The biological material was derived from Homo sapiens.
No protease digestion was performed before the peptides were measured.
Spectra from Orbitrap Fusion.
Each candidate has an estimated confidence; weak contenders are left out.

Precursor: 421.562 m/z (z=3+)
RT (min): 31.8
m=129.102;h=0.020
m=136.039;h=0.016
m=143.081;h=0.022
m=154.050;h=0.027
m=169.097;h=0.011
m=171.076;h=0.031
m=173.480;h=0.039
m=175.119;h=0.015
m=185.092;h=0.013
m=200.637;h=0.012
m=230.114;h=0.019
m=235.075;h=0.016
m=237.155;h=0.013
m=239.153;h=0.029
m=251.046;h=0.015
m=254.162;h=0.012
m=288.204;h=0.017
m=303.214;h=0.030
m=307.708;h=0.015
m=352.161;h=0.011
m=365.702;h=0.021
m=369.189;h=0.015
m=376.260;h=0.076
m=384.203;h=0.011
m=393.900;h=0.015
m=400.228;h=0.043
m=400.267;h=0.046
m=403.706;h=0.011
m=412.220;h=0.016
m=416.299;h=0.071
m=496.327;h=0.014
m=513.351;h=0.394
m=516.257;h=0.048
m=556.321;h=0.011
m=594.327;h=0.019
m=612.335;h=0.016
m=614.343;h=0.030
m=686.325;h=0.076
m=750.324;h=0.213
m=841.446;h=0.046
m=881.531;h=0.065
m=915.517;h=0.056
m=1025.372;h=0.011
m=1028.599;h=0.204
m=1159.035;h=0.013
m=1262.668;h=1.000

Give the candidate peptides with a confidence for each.
SM[+15.9949]FPRDPKRL, confident

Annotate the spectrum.
1262.668 [prec]; 513.351 [y4]; 750.324 [b6]; 1028.599 [y8]; 686.325 [b6-CH4SO]; 416.299 [y3]; 881.531 [y7]; 516.257 [int. FPRD]; 400.228 [prec-CH4SO^3]; 171.076 [b2-CH4SO]; 288.204 [y2]; 235.075 [b2]; 369.189 [int. PRD]; 496.327 [y4-NH3]

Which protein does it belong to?
Aspartate--tRNA ligase, cytoplasmic (DARS1, P14868), residues 490 to 499.